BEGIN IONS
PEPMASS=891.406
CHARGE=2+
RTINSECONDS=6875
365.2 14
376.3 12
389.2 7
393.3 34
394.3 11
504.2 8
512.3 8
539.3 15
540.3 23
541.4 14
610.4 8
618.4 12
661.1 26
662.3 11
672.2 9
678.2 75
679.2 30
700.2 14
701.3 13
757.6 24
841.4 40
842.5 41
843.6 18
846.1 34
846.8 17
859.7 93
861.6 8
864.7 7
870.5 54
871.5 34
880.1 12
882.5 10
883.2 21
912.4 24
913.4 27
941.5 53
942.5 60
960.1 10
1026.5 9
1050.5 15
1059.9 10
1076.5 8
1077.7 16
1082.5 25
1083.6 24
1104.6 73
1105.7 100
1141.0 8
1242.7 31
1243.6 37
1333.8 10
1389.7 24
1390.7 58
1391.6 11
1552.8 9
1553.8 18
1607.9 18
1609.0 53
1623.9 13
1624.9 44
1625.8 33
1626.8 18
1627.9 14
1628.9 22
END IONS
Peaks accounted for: 365.2 a1, 393.3 b1, 394.3 b1 isotope, 504.2 y8-H2O^2+, 512.3 a2, 540.3 b2, 678.2 y5, 679.2 y5 isotope, 700.2 b3, 841.4 y6, 842.5 a5, 870.5 b5, 871.5 b5 isotope, 882.5 p-H2O^2+, 912.4 y7, 941.5 b6, 1076.5 a7, 1082.5 y9, 1104.6 b7, 1242.7 y10, 1389.7 y11, 1607.9 b11
Candidate sequences:
#1 [TMT6plex]-YFC[Carbamidomethyl]GLAYPMC[Carbamidomethyl]DR, very strong, 99%
PTMs: a TMT 6/10/11-plex tag on the N-terminus, carbamidomethylation on C3 and carbamidomethylation on C10 | Share of listed intensity explained: 40% | Bond coverage: 7 of 11 | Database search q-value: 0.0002 | From protein: FZ domain-containing protein (PAPYR_1904, A0ABQ8UTU3) | Protein positions: 91-102 | Protein's organism: Paratrimastix pyriformis | Residues whose order the peaks leave open: G4-L5, P8-D11

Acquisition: organism=Paratrimastix pyriformis. The sample: material: cells; tmt channels: differential centrifugation subcellular fractions (LOPIT). Proteolysis was carried out with trypsin. These are CID spectra acquired on Orbitrap Fusion. Fragment m/z values are accurate only to about 0.5.